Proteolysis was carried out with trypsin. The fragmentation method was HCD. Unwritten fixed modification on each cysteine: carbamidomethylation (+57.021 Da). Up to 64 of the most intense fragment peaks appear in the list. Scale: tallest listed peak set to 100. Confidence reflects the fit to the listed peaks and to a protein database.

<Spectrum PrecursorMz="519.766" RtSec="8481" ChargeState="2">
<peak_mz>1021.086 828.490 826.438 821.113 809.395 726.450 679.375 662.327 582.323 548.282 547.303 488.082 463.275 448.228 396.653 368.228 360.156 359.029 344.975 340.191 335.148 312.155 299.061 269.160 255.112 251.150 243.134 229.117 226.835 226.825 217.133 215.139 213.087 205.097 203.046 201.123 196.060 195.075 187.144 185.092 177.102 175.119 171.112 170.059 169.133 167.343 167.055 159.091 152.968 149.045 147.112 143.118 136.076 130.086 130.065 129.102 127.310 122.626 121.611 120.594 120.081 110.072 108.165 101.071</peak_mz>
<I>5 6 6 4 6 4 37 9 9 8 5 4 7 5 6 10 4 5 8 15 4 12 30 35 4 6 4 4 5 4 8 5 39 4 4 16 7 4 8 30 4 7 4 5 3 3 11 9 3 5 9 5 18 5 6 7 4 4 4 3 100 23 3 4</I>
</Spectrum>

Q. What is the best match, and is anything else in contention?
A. DPFPDVVHL [confident, 98%]

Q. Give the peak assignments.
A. 269.160 y2, 368.228 y3, 582.323 y5, 679.375 y6, 340.191 y6(2+), 826.438 y7, 213.087 b2, 360.156 b3, 251.150 y2-H2O, 195.075 b2-H2O, 185.092 a2, 312.155 internal-PDV, 548.282 internal-PDVVH, 110.072 immonium H, 120.081 immonium F

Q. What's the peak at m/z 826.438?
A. m/z 826.438 = y7; the last 7 residues (FPDVVHL), charge 1+.

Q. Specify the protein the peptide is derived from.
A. Microtubule-associated serine/threonine-protein kinase 1 (MAST1, Q9Y2H9), residues 333 to 341.